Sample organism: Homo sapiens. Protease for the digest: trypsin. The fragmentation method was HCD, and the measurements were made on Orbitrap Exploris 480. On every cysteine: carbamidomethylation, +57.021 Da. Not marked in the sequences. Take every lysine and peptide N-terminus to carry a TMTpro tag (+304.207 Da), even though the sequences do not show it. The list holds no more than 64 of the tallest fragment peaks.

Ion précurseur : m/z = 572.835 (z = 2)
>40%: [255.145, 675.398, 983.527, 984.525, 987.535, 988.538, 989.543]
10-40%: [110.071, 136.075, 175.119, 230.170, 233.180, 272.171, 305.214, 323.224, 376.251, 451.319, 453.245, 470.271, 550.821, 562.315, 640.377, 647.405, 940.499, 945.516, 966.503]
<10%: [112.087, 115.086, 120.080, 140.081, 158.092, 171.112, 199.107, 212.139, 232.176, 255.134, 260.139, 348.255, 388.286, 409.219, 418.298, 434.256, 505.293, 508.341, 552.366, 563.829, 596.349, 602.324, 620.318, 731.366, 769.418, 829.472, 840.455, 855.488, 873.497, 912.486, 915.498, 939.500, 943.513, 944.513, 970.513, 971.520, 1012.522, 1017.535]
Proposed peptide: AEGIPTPR - secure
Mods: only the fixed ones
Formula: C44[13C]7H86N12[15N]2O15
Calculated monoisotopic mass: 1143.6573 Da
Backbone bonds with an ion: 6 of 7
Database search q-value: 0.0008
Source protein: Matrix-remodeling-associated protein 5 (MXRA5, Q9NR99)
Residues: 2468-2475
Observed mass: 1143.655 Da
Interpreted peaks: 112.087 immonium R-NH3; 158.092 y1-NH3; 175.119 y1; 255.145 y2-NH3; 272.171 y2; 305.214 tag ion; 348.255 a1; 376.251 b1; 453.245 y4-NH3; 470.271 y4; 505.293 b2; 562.315 b3; 563.829 precursor-H2O^2; 640.377 y6; 647.405 a4; 675.398 b4; 769.418 y7; 855.488 b6-H2O; 873.497 b6